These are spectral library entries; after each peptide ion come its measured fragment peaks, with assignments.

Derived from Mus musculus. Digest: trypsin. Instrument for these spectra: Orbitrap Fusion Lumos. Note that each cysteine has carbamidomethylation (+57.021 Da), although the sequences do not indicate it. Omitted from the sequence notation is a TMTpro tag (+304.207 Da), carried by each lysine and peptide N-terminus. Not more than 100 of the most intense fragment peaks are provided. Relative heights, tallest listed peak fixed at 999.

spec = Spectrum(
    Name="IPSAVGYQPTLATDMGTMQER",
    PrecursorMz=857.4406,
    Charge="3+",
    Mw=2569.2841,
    mz=np.array([101.071, 104.054, 110.072, 116.072, 119.050, 120.081, 136.076, 155.083, 157.098, 167.083, 171.114, 175.120, 181.098, 185.092, 185.131, 187.146, 193.098, 199.108, 203.067, 208.110, 217.135, 221.094, 230.172, 238.121, 242.120, 242.152, 245.131, 256.130, 260.109, 262.087, 270.146, 292.131, 294.183, 304.164, 305.216, 309.156, 312.192, 316.156, 328.165, 328.211, 337.217, 346.178, 383.226, 386.752, 388.289, 390.306, 395.231, 397.187, 410.747, 415.261, 417.296, 418.300, 423.223, 432.221, 444.215, 451.325, 547.281, 563.265, 564.403, 575.245, 579.381, 584.377, 602.385, 636.407, 643.410, 645.430, 646.297, 655.409, 664.313, 673.423, 703.338, 721.334, 723.433, 744.500, 772.491, 820.488, 828.514, 829.514, 835.352, 852.373, 877.507, 907.388, 964.587, 965.573, 967.401, 992.579, 1009.594, 1024.436, 1041.570, 1051.431, 1068.451, 1120.625, 1121.677, 1139.489, 1252.582, 1353.630, 1354.604, 1432.666, 1450.672, 1452.656]),
    abundance=np.array([160, 31, 29, 28, 33, 22, 811, 24, 28, 29, 99, 145, 181, 34, 19, 44, 231, 100, 21, 26, 40, 74, 63, 45, 21, 52, 22, 29, 23, 22, 21, 77, 72, 19, 137, 19, 52, 25, 31, 58, 24, 44, 23, 37, 28, 190, 32, 26, 40, 26, 22, 999, 27, 47, 29, 156, 24, 48, 19, 45, 26, 113, 117, 72, 19, 55, 23, 62, 51, 561, 48, 141, 62, 41, 232, 58, 21, 461, 24, 382, 83, 23, 61, 28, 100, 92, 21, 22, 25, 21, 174, 78, 34, 205, 95, 64, 44, 72, 225, 67]),
    label=["immonium Q", "immonium M", "", "", "", "", "immonium Y", "", "int(VG)", "int(PS-H2O)", "int(AV)", "y1", "int(PT-H2O)", "int(PS)", "int(LA)", "", "int(GY-CO)", "int(PT)", "", "", "", "int(GY)", "", "int(PSA-H2O)", "", "", "", "int(PSA)", "int(MQ)", "", "", "int(YQ)", "int(PTL-H2O)", "y2", "intact tag", "", "int(PTL)", "", "", "", "", "", "", "", "", "a1", "", "", "", "", "", "b1", "", "y3", "", "", "", "y4", "", "", "", "b3-H2O", "b3", "", "", "a4", "y5-H2O", "b4-H2O", "y5", "b4", "", "y6", "", "a5", "b5", "", "", "b6", "y7-NH3", "y7", "", "", "a7", "", "y8", "b7", "", "", "", "y9-NH3", "y9", "", "", "y10", "y11", "y12", "", "y13-H2O", "y13", ""]
)
ID confidence: 0.99

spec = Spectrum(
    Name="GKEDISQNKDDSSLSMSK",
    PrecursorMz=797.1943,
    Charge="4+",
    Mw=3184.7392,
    mz=np.array([110.072, 173.150, 230.171, 233.180, 248.193, 305.216, 362.237, 383.236, 388.291, 440.290, 451.322, 468.280, 519.304, 519.809, 538.354, 569.349, 576.352, 596.340, 597.342, 601.310, 619.863, 638.400, 669.395, 676.731, 682.429, 683.904, 709.425, 710.427, 715.067, 740.921, 744.081, 748.435, 753.479, 756.428, 767.081, 767.444, 768.465, 769.463, 773.093, 779.448, 780.409, 811.123, 833.795, 839.802, 840.126, 869.516, 877.475, 879.509, 882.487, 883.494, 888.470, 910.494, 936.529, 937.520, 956.551, 957.536, 961.529, 986.218, 991.541, 994.034, 994.537, 995.563, 999.212, 1004.886, 1005.218, 1008.861, 1009.229, 1010.558, 1010.893, 1014.577, 1018.045, 1037.582, 1038.060, 1038.609, 1043.579, 1064.082, 1072.088, 1074.586, 1081.591, 1115.606, 1118.559, 1123.621, 1151.691, 1158.605, 1159.132, 1172.633, 1181.629, 1182.150, 1211.673, 1273.627, 1325.709, 1326.714, 1363.739, 1401.255, 1421.258, 1423.749, 1428.763, 1432.265, 1436.769, 1437.274]),
    abundance=np.array([63, 124, 808, 117, 44, 330, 44, 46, 92, 84, 303, 235, 73, 496, 395, 67, 73, 223, 583, 60, 72, 51, 286, 55, 249, 83, 137, 999, 193, 89, 52, 88, 73, 548, 80, 148, 60, 477, 132, 303, 52, 67, 49, 87, 81, 142, 107, 47, 119, 199, 73, 61, 61, 101, 117, 66, 74, 50, 47, 73, 160, 105, 42, 77, 157, 76, 93, 203, 579, 61, 49, 46, 45, 197, 268, 43, 86, 109, 65, 60, 45, 44, 64, 152, 49, 52, 53, 43, 42, 81, 42, 43, 49, 99, 51, 46, 105, 90, 49, 198]),
    label=["", "", "", "", "", "intact tag", "b1", "", "", "", "y1", "", "", "b4(2+)", "y2", "", "b5(2+)", "", "", "", "b6(2+)", "", "y3", "b10(3+)", "", "b7(2+)", "", "", "b11(3+)", "b8(2+)", "b12(3+)", "", "", "y4", "", "", "", "", "b13(3+)", "", "", "", "", "b15(3+)", "", "y5", "", "", "", "", "", "y11(2+)", "", "", "y6", "", "", "", "", "", "", "", "", "", "", "", "", "", "", "b10(2+)", "y13(2+)", "", "", "b4", "y7", "", "b11(2+)", "y14(2+)", "", "b12(2+)", "", "", "b5", "y8", "b13(2+)", "", "", "", "", "y9", "", "", "", "", "", "", "", "", "", ""]
)
ID confidence: 0.99